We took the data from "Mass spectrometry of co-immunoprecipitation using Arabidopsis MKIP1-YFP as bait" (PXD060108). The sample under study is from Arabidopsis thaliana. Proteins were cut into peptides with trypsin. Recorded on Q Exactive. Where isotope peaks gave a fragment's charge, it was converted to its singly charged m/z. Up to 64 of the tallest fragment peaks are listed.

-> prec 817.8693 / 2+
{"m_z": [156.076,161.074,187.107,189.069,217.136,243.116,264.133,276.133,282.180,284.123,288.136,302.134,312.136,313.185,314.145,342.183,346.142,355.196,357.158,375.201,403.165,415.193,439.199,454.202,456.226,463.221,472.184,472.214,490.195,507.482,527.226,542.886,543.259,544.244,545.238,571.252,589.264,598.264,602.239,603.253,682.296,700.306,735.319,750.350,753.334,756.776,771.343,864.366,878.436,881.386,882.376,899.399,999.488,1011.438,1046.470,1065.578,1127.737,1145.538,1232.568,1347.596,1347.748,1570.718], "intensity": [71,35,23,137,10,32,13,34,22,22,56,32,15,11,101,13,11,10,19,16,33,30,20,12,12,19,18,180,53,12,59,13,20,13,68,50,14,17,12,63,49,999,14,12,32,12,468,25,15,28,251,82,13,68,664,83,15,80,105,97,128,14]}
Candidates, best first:
* GMVDSVFQAPMGTGTH [0.99]
Elemental formula: C69H107N19O23S2
Theoretical neutral mass: 1633.7229 Da
Share of listed intensity explained: 85%
Cleavages seen: 13 of 15
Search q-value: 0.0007
Neutral mass: 1633.724 Da
Termini: one end was not made by the enzyme
Order not fixed by the main ion series: G1-M2, G14-T15
Assignments:
| m/z | ion |
|---|---|
| 156.08 | y1 |
| 161.07 | a2 |
| 187.11 | internal SV |
| 189.07 | b2 |
| 276.13 | internal FQ |
| 284.12 | internal VDS-H2O |
| 288.14 | b3 |
| 302.13 | internal VDS |
| 314.15 | y3 |
| 346.14 | internal MVD |
| 357.16 | internal APMG |
| 375.20 | internal VFQ |
| 403.17 | b4 |
| 415.19 | y4 |
| 454.20 | y5-H2O |
| 472.18 | b5-H2O |
| 472.21 | y5 |
| 490.20 | b5 |
| 545.24 | internal PMGTGT |
| 571.25 | b6-H2O |
| 589.26 | b6 |
| 603.25 | y6 |
| 682.30 | y7-H2O |
| 700.31 | y7 |
| 753.33 | y8-H2O |
| 771.34 | y8 |
| 881.39 | y9-H2O |
| 882.38 | y9-NH3 |
| 899.40 | y9 |
| 1046.47 | y10 |
| 1145.54 | y11 |
| 1232.57 | y12 |
| 1347.60 | y13 |